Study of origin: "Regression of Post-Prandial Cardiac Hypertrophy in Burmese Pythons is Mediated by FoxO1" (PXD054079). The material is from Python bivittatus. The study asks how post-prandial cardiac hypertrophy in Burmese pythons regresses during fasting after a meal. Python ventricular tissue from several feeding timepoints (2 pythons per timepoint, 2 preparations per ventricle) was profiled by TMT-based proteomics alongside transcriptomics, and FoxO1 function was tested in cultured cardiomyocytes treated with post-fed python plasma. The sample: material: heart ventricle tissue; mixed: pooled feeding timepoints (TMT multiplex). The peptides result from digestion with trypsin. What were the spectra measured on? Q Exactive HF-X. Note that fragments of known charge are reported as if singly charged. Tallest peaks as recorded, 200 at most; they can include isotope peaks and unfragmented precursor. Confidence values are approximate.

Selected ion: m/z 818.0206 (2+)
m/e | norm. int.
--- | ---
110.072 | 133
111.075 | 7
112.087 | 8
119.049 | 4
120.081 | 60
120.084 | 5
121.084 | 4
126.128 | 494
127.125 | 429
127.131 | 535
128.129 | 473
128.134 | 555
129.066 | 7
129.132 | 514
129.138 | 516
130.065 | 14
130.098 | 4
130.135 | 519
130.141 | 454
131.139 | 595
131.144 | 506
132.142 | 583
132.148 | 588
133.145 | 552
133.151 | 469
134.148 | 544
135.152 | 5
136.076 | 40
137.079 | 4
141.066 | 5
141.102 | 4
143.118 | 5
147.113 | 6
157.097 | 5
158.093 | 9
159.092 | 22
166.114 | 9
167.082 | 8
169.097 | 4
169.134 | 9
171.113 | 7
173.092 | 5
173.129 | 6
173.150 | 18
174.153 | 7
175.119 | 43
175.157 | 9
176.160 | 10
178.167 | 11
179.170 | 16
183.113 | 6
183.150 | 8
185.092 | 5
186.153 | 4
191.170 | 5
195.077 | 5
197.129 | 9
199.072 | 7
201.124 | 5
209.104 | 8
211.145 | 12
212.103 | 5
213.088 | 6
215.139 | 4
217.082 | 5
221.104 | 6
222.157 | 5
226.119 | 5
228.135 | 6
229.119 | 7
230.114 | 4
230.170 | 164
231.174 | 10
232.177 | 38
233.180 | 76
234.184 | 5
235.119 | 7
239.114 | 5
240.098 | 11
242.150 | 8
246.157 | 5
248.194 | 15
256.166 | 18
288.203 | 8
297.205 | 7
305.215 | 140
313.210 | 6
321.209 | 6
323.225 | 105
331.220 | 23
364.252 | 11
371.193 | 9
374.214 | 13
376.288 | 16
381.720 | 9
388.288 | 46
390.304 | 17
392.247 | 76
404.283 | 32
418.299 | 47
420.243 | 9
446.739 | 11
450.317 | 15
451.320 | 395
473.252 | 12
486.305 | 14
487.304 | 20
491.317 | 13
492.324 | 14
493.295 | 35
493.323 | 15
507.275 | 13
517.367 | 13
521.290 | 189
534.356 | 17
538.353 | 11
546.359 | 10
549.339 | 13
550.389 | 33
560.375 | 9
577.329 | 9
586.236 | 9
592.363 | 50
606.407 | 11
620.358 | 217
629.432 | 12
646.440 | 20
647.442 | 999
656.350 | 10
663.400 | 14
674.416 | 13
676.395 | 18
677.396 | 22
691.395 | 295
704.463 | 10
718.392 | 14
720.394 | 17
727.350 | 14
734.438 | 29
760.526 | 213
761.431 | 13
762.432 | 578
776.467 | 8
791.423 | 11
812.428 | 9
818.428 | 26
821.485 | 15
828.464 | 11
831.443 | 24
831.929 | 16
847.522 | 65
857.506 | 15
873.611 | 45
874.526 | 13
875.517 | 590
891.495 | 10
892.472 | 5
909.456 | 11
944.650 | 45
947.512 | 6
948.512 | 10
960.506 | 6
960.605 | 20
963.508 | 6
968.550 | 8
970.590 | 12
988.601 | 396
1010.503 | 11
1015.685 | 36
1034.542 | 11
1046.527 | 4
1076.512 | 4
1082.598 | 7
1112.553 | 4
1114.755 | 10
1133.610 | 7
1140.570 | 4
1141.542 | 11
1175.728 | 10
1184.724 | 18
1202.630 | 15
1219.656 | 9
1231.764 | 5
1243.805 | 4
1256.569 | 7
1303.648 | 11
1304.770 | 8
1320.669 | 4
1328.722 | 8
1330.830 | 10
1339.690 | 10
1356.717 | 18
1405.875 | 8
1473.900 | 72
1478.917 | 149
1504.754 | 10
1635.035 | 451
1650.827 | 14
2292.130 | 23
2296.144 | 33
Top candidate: (tmtpro)-SEVAAIIPVK(tmtpro)
Confidence: confident, 99%
Other candidates: nothing close
Elemental formula: C63[13C]14H133N13[15N]4O20; Theoretical neutral mass: 1634.0264 Da; Precursor error: +0.2 ppm; Source protein: Transmembrane protein 223 (TMEM223, A0A9F2RAJ0); Measured neutral mass: 1634.027 Da; Residues whose order the peaks leave open: none
Assigned peaks:
126.128,tag reporter
127.125,tag reporter
127.131,tag reporter
128.129,tag reporter
128.134,tag reporter
129.132,tag reporter
129.138,tag reporter
130.135,tag reporter
130.141,tag reporter
131.139,tag reporter
131.144,tag reporter
132.142,tag reporter
132.148,tag reporter
133.145,tag reporter
133.151,tag reporter
134.148,tag reporter
135.152,tag reporter
143.118,int VA-CO
169.134,int PV-CO
171.113,int VA
183.150,int IP-CO
197.129,int PV
201.124,int EV-CO
211.145,int IP
229.119,int EV
242.150,int VAA
256.166,int AAI
305.215,cleaved tag
364.252,a1
371.193,int EVAA
392.247,b1
451.320,y1
493.295,a2
521.290,b2
550.389,y2
592.363,a3
620.358,b3
629.432,y3-H2O
647.442,y3
663.400,a4
691.395,b4
734.438,a5
760.526,y4
762.432,b5
847.522,a6
857.506,b6-H2O
873.611,y5
875.517,b6
944.650,y6
960.605,a7
970.590,b7-H2O
988.601,b7
1015.685,y7
1114.755,y8
1184.724,b9
1243.805,y9
1635.035,p